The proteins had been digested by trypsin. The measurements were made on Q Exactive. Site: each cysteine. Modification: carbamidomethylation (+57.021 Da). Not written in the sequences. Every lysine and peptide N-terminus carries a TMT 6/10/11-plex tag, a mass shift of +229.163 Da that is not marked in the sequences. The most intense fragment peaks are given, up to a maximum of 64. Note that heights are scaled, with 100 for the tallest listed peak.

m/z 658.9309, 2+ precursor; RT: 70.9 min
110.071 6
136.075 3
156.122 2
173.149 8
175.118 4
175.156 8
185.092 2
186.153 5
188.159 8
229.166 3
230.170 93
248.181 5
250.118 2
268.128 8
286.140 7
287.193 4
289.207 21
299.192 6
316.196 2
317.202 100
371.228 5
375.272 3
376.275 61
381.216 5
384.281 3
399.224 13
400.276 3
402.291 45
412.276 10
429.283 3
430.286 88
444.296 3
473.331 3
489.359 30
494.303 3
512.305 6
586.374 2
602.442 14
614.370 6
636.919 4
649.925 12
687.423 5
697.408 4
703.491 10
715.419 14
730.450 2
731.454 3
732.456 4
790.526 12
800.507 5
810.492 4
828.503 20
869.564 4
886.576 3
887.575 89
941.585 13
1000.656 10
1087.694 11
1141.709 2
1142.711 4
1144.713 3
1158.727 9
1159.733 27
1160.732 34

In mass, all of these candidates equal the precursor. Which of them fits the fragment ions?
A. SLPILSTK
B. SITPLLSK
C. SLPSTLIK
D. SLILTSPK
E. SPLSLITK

Answer: C

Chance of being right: 99%
Explained peaks: 376.275: y1, 489.359: y2, 602.442: y3, 703.491: y4, 790.526: y5, 887.575: y6, 1000.656: y7, 317.202: b1, 430.286: b2, 614.370: b4, 715.419: b5, 828.503: b6, 941.585: b7, 869.564: y6-H2O, 412.276: b2-H2O, 697.408: b5-H2O, 810.492: b6-H2O, 289.207: a1, 402.291: a2, 586.374: a4, 687.423: a5, 800.507: a6, 649.925: p-H2O++, 185.092: internal PS, 268.128: internal PST-H2O, 286.140: internal PST, 399.224: internal LPST, 512.305: internal PSTLI, 230.170: whole tag